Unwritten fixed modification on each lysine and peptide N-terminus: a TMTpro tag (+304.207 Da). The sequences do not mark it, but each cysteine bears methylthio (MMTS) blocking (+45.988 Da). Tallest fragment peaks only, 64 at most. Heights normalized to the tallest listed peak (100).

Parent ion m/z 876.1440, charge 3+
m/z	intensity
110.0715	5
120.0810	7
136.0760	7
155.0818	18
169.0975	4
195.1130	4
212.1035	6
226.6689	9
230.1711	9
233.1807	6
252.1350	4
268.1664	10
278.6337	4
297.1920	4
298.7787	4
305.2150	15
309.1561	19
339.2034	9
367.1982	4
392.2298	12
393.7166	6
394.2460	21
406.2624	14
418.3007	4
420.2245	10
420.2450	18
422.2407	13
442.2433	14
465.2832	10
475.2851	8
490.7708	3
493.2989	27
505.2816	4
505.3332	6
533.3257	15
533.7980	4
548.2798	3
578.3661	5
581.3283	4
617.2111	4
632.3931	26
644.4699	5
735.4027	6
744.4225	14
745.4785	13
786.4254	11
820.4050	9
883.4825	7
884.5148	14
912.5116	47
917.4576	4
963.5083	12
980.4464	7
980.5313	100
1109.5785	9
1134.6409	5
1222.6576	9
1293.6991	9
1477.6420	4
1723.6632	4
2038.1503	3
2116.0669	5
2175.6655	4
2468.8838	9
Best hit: TSPPGPAPGPGLALEPPPGLASWR
P(correct): 90%
Next best: none
PTMs: only the fixed ones
Elemental formula: C115[13C]7H189N29[15N]2O33
Theoretical neutral mass: 2625.4240 Da
Explained intensity: 61%
Bonds covered: 10 of 23
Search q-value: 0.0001
Protein match: Acyl-coenzyme A diphosphatase NUDT19 (NUDT19, A8MXV4)
Protein positions: 145-168
Protein's organism: Homo sapiens
Neutral mass: 2625.410 Da
Residues the ladder does not order: P3-G5, P6-A7, P8-L12, P18-R24
Peak labels: {"internal PG": 155.0818, "internal PA": 169.0975, "internal PP": 195.1130, "internal GPG": 212.1035, "internal PPG": 252.1350, "internal PGL": 268.1664, "intact tag": 305.2150, "internal PGPG": 309.1561, "internal PGLA": 339.2034, "y7^2+": 393.7166, "b1": 406.2624, "internal PPGPA": 420.2245, "internal PGPGL": 422.2407, "y8^2+": 442.2433, "b2-H2O": 475.2851, "y9^2+": 490.7708, "b2": 493.2989, "internal PGLALE": 581.3283, "b5": 744.4225, "y7": 786.4254, "y8": 883.4825, "a7": 884.5148, "b7": 912.5116, "y9-NH3": 963.5083, "y9": 980.5313, "y10": 1109.5785, "y11": 1222.6576, "y12": 1293.6991}

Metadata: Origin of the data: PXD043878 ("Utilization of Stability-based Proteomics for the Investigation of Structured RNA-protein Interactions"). Sampled organism(s): Homo sapiens. Experimental condition: strain: LNCaP; material: nuclear lysate. The digest was prepared with trypsin. Precursors were fragmented using HCD; instrument: Orbitrap Exploris 480.